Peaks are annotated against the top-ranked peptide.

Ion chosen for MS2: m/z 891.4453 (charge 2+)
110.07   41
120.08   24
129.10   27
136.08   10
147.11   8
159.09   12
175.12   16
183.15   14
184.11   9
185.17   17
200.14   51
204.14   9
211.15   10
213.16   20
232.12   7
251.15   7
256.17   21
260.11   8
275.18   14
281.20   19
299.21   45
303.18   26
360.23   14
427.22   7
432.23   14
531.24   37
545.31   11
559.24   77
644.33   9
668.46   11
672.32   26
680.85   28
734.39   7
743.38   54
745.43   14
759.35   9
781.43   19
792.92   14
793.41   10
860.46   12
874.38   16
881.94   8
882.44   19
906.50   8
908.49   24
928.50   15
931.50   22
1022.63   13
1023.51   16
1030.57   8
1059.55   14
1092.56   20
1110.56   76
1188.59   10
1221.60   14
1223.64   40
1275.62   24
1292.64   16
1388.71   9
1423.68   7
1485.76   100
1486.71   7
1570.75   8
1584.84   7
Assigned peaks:
* 110.07 = imm H
* 120.08 = imm F
* 136.08 = imm Y
* 175.12 = y1
* 303.18 = y2
* 432.23 = y3
* 531.24 = a4
* 545.31 = y4
* 559.24 = b4
* 644.33 = a5
* 672.32 = b5
* 680.85 = y11²⁺
* 745.43 = y6
* 759.35 = b6
* 874.38 = b7
* 882.44 = p-H2O²⁺
* 908.49 = y7
* 1110.56 = y9
* 1223.64 = y10
ID: [-17.0265]-QFYHLSDYSIIEQR
Reliability: probable, 90%
Next best: none found
Molecular formula: C82H116N20O25
Theoretical neutral mass: 1780.8420 Da
Explained intensity: 40%
Bond coverage: 10 of 13
Neutral mass: 1780.876 Da
Order not fixed by the main ion series: Q1-Y3, S9-I10
Further peaks fit a co-eluting peptide: VIFMAEGEILEDSTTK, charge 2, m/z 891.95; its peaks: y1 147.11, b2 213.16, b3 360.23, y7 793.41, y10 1092.56, y11 1221.60, y12 1292.64, y13 1423.68, y14 1570.75

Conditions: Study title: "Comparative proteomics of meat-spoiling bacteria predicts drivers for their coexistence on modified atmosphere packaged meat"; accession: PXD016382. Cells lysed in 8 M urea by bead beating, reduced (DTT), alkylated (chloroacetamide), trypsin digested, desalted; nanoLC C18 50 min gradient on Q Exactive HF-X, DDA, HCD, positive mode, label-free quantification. Enzymatic digestion was performed using trypsin. Peptides were fragmented with HCD and the spectra were recorded on Q Exactive HF-X.